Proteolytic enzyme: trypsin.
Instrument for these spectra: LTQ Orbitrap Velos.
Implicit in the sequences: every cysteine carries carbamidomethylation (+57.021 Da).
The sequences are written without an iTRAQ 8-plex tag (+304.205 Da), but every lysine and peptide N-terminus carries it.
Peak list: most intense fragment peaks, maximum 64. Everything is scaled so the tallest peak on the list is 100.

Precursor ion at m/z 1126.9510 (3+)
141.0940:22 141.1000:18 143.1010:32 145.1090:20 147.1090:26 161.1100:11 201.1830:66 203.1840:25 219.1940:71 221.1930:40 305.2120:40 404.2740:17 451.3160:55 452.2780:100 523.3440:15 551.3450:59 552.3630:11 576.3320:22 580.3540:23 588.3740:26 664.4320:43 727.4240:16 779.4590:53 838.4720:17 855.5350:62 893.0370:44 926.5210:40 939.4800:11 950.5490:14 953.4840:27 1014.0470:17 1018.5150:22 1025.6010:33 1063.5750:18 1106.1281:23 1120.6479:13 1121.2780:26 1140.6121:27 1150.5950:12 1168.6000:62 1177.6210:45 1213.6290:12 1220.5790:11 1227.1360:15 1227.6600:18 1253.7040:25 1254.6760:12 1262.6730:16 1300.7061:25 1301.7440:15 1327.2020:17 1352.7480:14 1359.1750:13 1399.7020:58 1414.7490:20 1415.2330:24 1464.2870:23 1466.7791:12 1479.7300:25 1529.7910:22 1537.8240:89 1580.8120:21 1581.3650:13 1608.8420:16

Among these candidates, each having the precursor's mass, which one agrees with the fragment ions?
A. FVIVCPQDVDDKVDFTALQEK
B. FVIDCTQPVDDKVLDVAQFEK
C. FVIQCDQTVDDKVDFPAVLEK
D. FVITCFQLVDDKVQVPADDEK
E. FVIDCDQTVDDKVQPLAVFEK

B; FVIDCTQPVDDKVLDVAQFEK. Count the b and y ions that match: 7 for A, 25 for B, 7 for C, 9 for D and 11 for E.

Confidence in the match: 99%
Explained peaks:
whole tag 305.2120
y1 451.3160
b1 452.2780
b2 551.3450
y2 580.3540
b3 664.4320
y3 727.4240
b4 779.4590
y4-NH3 838.4720
y10(2+) 893.0370
y5 926.5210
b5 939.4800
y11(2+) 950.5490
b12(2+) 1014.0470
y6 1025.6010
b13(2+) 1063.5750
y14(2+) 1106.1281
precursor-NH3(3+) 1121.2780
y7 1140.6121
b7-H2O 1150.5950
b7 1168.6000
b15(2+) 1177.6210
y8 1253.7040
b17(2+) 1262.6730
y17(2+) 1300.7061
y9 1352.7480
y19(2+) 1414.7490
y20(2+) 1464.2870
b10 1479.7300